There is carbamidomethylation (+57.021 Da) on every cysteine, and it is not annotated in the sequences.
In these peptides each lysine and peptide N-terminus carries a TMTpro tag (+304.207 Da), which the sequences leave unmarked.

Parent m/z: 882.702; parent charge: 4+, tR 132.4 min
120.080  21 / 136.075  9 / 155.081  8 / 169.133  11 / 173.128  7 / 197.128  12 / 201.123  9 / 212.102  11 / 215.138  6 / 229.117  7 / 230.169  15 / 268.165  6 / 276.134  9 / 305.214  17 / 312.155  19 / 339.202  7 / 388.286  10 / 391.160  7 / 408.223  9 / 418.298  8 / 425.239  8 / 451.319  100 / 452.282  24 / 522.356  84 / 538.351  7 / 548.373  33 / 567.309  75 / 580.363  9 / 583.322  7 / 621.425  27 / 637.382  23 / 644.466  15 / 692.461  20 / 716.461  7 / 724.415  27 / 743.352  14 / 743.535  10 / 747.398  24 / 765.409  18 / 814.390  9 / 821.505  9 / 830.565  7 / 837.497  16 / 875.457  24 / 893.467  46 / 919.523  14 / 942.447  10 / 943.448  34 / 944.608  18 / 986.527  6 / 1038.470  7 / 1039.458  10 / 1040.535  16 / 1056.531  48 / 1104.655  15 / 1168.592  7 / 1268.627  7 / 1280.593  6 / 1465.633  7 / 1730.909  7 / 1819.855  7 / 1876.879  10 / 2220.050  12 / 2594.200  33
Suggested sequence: FDPTQFQDCIIQGLTETGTDLEAVAK and a sodium ion in place of a proton (+21.982 Da), position not fixed by the fragments
ID confidence: probable, 90%
Runners-up: none
From protein: eIF5-mimic protein 2 (Bzw1, Q9CQC6) | Species: Mus musculus | Precursor neutral mass: 3526.779 Da
Fragment matches: imm. F (120.080), int. LT-H2O (197.128), int. DL-CO (201.123), int. LT (215.138), int. DL (229.117), int. QF (276.134), cleaved tag (305.214), int. FQD (391.160), y1 (451.319), b1 (452.282), y2 (522.356), b2 (567.309), y3 (621.425), y4 (692.461), b4-H2O (747.398), b4 (765.409), y5 (821.505), b5-H2O (875.457), b5 (893.467), y16++ (986.527), b6 (1040.535), b7 (1168.592), y14 (1730.909), b16 (2220.050), b20 (2594.200)

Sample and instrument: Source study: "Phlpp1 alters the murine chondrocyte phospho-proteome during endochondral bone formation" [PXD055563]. This one is from Mus musculus. Proteins were digested with trypsin. The data come from Orbitrap Fusion Lumos.